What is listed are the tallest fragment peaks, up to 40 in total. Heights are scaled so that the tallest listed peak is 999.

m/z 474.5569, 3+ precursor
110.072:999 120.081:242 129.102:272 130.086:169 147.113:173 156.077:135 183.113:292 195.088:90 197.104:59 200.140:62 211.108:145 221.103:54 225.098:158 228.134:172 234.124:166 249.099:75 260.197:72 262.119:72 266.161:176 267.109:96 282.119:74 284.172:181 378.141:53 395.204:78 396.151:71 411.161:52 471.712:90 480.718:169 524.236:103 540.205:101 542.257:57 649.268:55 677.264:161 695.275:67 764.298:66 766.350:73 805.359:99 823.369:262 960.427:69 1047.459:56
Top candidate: LNFSHGSHEEHK
Estimated probability: 0.99
Theoretical neutral mass: 1420.6484 Da
Error: +0.3 ppm
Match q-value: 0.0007
Taxon: Staphylococcus aureus
Order not shown by the fragments: L1-N2, S7-H8
Labelled peaks: 110.072 (immonium H), 120.081 (immonium F), 129.102 (y1-H2O), 130.086 (y1-NH3), 147.113 (y1), 195.088 (HG internal), 197.104 (SH-CO internal), 200.140 (a2), 211.108 (b2-NH3), 225.098 (SH internal), 228.134 (b2), 234.124 (NF-CO internal), 249.099 (HE-H2O internal), 262.119 (NF internal), 266.161 (y2-H2O), 267.109 (HE internal), 282.119 (SHG internal), 284.172 (y2), 378.141 (HEE-H2O internal), 395.204 (y3-H2O), 396.151 (HEE internal), 411.161 (GSHE internal), 471.712 (y8-H2O(2+)), 480.718 (y8(2+)), 524.236 (y9(2+)), 542.257 (y4), 766.350 (y6), 805.359 (y7-H2O), 823.369 (y7), 960.427 (y8), 1047.459 (y9)

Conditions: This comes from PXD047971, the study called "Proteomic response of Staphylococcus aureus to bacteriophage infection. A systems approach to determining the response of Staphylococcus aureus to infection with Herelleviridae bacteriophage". Taxon: Staphylococcus aureus. Recorded for this sample: strain: SA191REV (sequence type 239); material: cells; medium: LB. The digestion used trypsin. Run on Q Exactive HF.